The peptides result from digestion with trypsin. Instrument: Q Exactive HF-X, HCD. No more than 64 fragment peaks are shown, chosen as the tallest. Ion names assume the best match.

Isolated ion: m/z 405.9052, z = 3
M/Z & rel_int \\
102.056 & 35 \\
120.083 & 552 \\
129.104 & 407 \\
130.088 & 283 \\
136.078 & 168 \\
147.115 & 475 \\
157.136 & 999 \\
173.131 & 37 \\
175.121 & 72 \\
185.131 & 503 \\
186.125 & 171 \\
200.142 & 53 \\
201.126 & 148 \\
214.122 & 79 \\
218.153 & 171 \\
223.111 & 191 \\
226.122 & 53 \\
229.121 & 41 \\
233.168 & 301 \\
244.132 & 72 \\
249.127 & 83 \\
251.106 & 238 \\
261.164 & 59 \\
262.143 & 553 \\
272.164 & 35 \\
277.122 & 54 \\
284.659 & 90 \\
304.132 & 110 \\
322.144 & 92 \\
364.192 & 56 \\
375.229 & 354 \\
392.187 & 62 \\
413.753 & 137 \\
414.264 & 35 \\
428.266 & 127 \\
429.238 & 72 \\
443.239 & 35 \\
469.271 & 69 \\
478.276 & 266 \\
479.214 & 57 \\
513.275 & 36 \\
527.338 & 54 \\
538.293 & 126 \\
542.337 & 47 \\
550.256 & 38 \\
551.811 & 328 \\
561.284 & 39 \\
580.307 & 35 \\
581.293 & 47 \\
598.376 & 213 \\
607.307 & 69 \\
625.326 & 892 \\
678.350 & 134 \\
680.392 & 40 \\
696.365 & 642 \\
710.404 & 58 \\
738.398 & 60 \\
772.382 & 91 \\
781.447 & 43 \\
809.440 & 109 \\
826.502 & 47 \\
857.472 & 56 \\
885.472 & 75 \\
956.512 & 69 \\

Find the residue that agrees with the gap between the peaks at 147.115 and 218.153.
The step is 71.038; alanine (A) has residue mass 71.037 and matches it.

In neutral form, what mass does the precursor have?
First m/z − 1.00728, then × 3: 1214.694 Da.

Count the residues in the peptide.
It contains 10 residues.

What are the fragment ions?
147.115: y1, 218.153: y2, 542.337: y5, 826.502: y7, 413.753: y7²⁺, 478.276: y8²⁺, 551.811: y9²⁺, 261.164: b2, 885.472: b7, 443.239: b7²⁺, 129.104: y1-H2O, 130.088: y1-NH3, 200.142: y2-H2O, 201.126: y2-NH3, 469.271: y8-H2O²⁺, 233.168: a2, 857.472: a7, 561.284: internal FEQR, 102.056: imm E, 120.083: imm F

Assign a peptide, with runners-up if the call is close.
- LFEQRPNIAK (very strong, 99%)

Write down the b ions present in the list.
b2 and b7.

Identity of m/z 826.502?
m/z 826.502 is assigned as y7, that is, the last 7 residues (QRPNIAK), charge 1+.